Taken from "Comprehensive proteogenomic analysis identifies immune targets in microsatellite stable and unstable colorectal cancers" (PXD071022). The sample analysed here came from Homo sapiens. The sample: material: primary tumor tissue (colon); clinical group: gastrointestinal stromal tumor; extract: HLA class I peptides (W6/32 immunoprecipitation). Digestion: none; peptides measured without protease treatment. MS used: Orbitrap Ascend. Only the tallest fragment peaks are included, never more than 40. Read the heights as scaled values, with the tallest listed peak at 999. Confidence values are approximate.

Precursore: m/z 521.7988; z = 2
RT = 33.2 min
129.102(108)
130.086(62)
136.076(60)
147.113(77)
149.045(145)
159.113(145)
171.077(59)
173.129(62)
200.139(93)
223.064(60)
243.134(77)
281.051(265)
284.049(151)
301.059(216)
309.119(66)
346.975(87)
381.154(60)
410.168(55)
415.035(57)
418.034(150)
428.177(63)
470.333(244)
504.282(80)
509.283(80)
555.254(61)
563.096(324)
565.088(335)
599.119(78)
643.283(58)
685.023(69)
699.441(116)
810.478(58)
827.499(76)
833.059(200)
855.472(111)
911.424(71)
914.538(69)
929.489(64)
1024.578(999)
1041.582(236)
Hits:
1. QSQTQPLLK 99%
Modified residues: none | Molecular formula: C45H79N13O15 | Calculated monoisotopic mass: 1041.5819 Da | Error: +1.1 ppm | Share of listed intensity explained: 17% | Cleavages seen: 5 of 8 | Organism: Homo sapiens | Measured neutral mass: 1041.583 Da | Order not shown by the fragments: T4-Q5, P6-L8
Fragment assignments: {"129.102": "y1-H2O", "130.086": "y1-NH3", "147.113": "y1", "428.177": "b4-NH3", "470.333": "y4", "555.254": "b5-H2O", "699.441": "y6", "810.478": "y7-NH3", "827.499": "y7", "914.538": "y8"}